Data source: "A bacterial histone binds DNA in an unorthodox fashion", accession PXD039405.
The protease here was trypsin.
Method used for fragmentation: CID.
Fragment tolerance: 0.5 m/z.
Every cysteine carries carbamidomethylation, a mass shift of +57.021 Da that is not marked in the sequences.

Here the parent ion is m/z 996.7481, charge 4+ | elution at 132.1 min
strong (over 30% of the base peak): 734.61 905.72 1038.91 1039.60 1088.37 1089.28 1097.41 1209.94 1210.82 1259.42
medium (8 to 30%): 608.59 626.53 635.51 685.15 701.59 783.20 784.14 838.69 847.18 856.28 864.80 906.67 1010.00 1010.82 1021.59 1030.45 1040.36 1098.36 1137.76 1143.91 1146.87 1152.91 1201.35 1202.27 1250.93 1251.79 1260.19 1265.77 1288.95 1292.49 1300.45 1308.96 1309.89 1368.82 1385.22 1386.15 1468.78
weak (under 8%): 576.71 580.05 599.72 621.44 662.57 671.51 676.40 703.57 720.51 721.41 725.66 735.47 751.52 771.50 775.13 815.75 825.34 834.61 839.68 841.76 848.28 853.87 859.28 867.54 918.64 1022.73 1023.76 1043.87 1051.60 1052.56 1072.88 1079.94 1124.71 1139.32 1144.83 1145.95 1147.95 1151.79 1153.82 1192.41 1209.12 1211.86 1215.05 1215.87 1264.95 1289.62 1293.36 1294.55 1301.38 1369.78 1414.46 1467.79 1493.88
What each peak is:
1021.59	y_8
608.59	y_10²⁺ +GH
701.59	y_11²⁺ +W
847.18	y_13²⁺ +QY
1010.00	y_16²⁺ +NLV
1038.91	y_17²⁺ +G
1088.37	y_18²⁺ +V
1152.91	y_19²⁺ +E
1209.94	y_20²⁺ +N
1259.42	y_21²⁺ +V
1308.96	y_22²⁺ +V
1051.60	b_10
635.51	b_12²⁺ +M[Oxidation]A
1368.82	b_13 +V
685.15	b_13²⁺
1467.79	b_14 +V
734.61	b_14²⁺
905.72	b_17²⁺ +VNE
1097.41	b_21²⁺
1146.87	b_22²⁺ +V
1292.49	b_24²⁺ +QY
1137.76	b_22-H2O²⁺
1022.73	y_8 13C
1052.56	b_10 13C
1369.78	b_13 13C
Sequence: GSVVESQHQVM[Oxidation]AVVVNEVGNLVQYWGHPQYLTM[Oxidation]PR, probability 99%
Molecular formula: C176H271N49O53S2 | Monoisotopic mass: 3982.9458 Da | Precursor mass error: +4.4 ppm | Species: Bdellovibrio bacteriovorus | Observed mass: 3982.963 Da